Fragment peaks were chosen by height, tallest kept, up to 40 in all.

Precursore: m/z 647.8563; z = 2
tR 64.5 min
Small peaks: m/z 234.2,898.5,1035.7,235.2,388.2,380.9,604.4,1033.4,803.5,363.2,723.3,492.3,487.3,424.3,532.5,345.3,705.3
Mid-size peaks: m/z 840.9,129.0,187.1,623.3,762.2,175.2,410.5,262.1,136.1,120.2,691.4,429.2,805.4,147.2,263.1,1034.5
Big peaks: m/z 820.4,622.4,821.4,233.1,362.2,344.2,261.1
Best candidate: LFTLPTPTYGGK, probability 99%
Modifications: none; Error: +0.9 ppm; Bonds covered: 6 of 11; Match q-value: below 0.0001; From protein: Protein ZAR1-like 1.S (zar1l.S, A0A1L8HBI7); Organism: Xenopus laevis
Fragment matches: 129.0 [y1-H2O]; 136.1 [immonium Y]; 147.2 [y1]; 187.1 [y2-NH3]; 233.1 [a2]; 261.1 [y3 or b2]; 344.2 [b3-H2O]; 362.2 [b3]; 363.2 [b3 13C]; 424.3 [y4]; 622.4 [y6]; 623.3 [y6 13C]; 705.3 [y7-H2O]; 723.3 [y7]; 820.4 [y8]; 821.4 [y8 13C]; 1034.5 [y10 or b9]

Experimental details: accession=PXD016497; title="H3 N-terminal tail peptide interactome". The sample was taken from Xenopus laevis. Sample details: material: egg extract; extract: biotinylated H3.3 N-terminal tail peptide pull-down, streptavidin beads. Digestion: trypsin. Instrument = Orbitrap Fusion; fragmentation = HCD. Low-resolution MS/MS; allow 0.5 m/z on fragment masses.